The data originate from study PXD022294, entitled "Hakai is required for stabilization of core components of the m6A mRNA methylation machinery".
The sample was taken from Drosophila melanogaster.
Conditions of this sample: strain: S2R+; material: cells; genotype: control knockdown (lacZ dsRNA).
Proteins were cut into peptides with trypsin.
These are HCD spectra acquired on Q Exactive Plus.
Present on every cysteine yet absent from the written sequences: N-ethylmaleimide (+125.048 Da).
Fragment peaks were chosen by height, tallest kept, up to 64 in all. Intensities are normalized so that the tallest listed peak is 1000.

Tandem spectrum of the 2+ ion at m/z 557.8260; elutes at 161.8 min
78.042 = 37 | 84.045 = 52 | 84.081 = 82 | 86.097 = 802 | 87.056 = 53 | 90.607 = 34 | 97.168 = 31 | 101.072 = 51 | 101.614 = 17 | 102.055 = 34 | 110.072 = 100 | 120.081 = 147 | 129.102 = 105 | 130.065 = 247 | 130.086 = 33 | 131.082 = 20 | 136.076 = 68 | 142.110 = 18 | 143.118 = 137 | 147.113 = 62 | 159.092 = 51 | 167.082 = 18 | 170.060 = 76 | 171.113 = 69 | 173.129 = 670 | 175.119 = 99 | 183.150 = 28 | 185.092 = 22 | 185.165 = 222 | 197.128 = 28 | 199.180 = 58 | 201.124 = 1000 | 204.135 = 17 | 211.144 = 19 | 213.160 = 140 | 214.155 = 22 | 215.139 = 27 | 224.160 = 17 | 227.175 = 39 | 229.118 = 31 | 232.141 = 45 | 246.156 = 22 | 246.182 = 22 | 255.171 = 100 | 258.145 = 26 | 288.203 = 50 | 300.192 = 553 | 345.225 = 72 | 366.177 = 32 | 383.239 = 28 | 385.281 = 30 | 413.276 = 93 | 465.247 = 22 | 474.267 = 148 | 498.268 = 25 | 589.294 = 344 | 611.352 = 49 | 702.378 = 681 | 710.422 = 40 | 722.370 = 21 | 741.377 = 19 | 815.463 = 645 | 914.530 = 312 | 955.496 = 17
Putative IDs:
1. SLVIIDELGR (prob. 50%)
2. SLVLLDELGR (prob. 50%)
These differ only by I and L, which have the same mass.
Fragment assignments, assuming the first: 84.045 -> imm(E-H2O), 86.097 -> imm(L/I), 102.055 -> imm(E), 143.118 -> int LG-CO, 171.113 -> int LG, 173.129 -> a2, 175.119 -> y1, 185.165 -> int LV-CO, 199.180 -> int II-CO, 201.124 -> b2, 213.160 -> int LV, 227.175 -> int II, 229.118 -> int ID, 232.141 -> y2, 300.192 -> b3, 345.225 -> y3, 385.281 -> a4, 413.276 -> b4, 474.267 -> y4, 589.294 -> y5, 702.378 -> y6, 815.463 -> y7, 914.530 -> y8